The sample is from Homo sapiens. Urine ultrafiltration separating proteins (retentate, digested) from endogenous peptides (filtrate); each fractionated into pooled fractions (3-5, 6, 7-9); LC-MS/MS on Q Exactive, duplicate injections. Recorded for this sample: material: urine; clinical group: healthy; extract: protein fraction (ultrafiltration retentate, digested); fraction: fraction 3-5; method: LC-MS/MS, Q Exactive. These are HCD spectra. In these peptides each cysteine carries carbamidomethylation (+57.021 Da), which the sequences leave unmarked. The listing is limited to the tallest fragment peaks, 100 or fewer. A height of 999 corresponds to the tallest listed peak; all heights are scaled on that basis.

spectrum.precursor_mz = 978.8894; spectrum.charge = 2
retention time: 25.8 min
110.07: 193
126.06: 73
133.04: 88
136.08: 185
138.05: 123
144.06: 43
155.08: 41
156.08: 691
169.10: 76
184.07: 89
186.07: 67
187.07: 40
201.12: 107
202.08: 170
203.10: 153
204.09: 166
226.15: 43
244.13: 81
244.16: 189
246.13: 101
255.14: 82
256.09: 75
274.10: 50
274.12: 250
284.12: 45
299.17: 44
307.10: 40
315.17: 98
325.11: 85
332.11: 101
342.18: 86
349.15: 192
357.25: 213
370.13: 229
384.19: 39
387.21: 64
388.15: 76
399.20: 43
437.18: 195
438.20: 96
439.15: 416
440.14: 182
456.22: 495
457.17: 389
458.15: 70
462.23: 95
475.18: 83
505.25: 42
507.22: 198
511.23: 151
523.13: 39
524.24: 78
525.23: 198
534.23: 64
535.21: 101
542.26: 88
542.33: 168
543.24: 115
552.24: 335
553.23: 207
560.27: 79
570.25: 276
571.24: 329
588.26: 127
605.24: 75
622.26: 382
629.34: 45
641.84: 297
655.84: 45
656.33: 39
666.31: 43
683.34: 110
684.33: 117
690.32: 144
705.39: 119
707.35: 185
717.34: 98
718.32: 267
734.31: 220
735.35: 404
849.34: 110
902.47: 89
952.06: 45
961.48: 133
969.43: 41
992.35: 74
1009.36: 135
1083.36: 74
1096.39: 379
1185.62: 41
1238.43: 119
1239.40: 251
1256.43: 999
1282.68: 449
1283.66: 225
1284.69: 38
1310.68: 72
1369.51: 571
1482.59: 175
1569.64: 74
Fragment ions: y1 (156.08), y2 (255.14), y3 (342.18), y4 (399.20), y5 (456.22), y6 (571.24), y7 (734.31), y8 (849.34), y9 (1009.36), y10 (1096.39), y11 (1256.43), y12 (1369.51), y13 (1482.59), y14 (1569.64), b2 (187.07), b4 (388.15), b5 (475.18), b6 (588.26), y6-H2O (553.23), y11-H2O (1238.43), b3-H2O (256.09), b4-H2O (370.13), b5-H2O (457.17), b5-NH3 (458.15), b6-H2O (570.25), b7-H2O (683.34), b7-NH3 (684.33), a6 (560.27), int(SN-H2O) (184.07), int(SL) (201.12), int(SN) (202.08), int(GSV) (244.13), int(IC-CO) (246.13), int(IC) (274.12), int(NSL) (315.17), int(LIC) (387.21), int(CSCD) (523.13), Imm-H (110.07), Imm-C(cam) (133.04), Imm-Y (136.08)
Ranking: {"EGSNSLICSCDYDGGSVH": "99%"}
Elemental formula: C77H117N23O33S2
Calculated monoisotopic mass: 1955.7626 Da
Mass error: +0.9 ppm
Protein: Pro-epidermal growth factor (EGF, P01133)
Protein positions: 222-239
Measured neutral mass: 1955.764 Da